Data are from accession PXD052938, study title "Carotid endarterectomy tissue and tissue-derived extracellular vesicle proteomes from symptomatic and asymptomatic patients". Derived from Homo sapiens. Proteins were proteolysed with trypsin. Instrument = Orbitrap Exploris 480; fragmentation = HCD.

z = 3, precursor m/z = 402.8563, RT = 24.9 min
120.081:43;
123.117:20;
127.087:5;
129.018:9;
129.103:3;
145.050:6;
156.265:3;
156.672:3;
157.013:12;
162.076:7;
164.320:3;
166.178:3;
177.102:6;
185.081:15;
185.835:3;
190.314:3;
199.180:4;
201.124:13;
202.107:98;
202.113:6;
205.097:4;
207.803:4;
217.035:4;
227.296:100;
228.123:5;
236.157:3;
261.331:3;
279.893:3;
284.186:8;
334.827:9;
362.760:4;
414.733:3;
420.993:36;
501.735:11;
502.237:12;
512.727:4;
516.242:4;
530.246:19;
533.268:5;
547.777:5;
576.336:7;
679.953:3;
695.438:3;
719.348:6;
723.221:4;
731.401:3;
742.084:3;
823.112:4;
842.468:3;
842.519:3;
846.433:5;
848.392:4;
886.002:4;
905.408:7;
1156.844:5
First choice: FGPGEWDDRK (0.98)
Mods: none; Elemental formula: C54H75N15O17; Calculated mass: 1205.5465 Da; Intensity explained: 23%; Protein's organism: Homo sapiens; Neutral mass: 1205.547 Da; Order not fixed by the main ion series: D7-K10
Annotated peaks:
120.081: imm F
129.103: y1-H2O
177.102: a2
205.097: b2
334.827: y8^3+
501.735: y8^2+
502.237: y8^2+ 13C
516.242: y4-NH3
530.246: y9^2+
533.268: y4
719.348: y5
848.392: y6
905.408: y7